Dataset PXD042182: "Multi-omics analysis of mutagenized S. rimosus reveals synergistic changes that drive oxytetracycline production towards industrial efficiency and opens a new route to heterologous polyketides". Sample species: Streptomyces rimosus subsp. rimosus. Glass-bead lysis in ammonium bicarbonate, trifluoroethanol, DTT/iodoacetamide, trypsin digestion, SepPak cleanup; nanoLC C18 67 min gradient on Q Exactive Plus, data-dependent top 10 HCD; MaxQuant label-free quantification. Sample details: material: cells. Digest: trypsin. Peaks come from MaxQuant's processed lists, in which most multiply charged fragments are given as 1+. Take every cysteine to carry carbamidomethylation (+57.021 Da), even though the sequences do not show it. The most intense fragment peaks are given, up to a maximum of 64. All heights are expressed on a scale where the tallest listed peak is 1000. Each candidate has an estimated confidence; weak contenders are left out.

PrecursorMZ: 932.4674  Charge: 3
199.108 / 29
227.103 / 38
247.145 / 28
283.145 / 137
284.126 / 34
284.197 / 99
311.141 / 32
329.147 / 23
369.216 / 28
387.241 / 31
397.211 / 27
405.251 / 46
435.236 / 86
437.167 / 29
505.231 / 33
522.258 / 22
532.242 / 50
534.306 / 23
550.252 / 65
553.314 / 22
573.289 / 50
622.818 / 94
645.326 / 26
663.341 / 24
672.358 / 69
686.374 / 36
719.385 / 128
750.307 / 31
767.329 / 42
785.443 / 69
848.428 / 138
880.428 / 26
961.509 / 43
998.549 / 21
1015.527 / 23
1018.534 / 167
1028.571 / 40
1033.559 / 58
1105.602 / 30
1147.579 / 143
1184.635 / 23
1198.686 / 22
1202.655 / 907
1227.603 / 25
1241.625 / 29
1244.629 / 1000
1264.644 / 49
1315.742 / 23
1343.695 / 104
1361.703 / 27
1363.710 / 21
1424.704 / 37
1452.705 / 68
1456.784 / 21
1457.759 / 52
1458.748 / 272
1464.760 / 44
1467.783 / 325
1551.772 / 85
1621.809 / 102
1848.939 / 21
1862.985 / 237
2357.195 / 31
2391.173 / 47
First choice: YFQDNVLSEDKLVPEGIEGQVPYR
Assignment confidence: firm, 99%
Alternatives: -
Modifications: none | Precursor mass error: -0.4 ppm | Matched intensity: 47% | Backbone bonds with an ion: 13 of 23 | Measured neutral mass: 2794.380 Da
Fragment annotation: int PE-CO at 199.108 | int PE at 227.103 | a2 at 283.145 | int PEG at 284.126 | b2 at 311.141 | int DNV at 329.147 | int PEGI at 397.211 | y3 at 435.236 | y4 at 534.306 | y11²⁺ at 622.818 | y12-H2O²⁺ at 663.341 | y12²⁺ at 672.358 | y6 at 719.385 | b6-NH3 at 750.307 | y7 at 848.428 | b7 at 880.428 | y8 at 961.509 | y9 at 1018.534 | y10 at 1147.579 | y11-NH3 at 1227.603 | y11 at 1244.629 | y12 at 1343.695 | a12 at 1424.704 | b12 at 1452.705 | y13 at 1456.784 | b13 at 1551.772 | y21 at 2357.195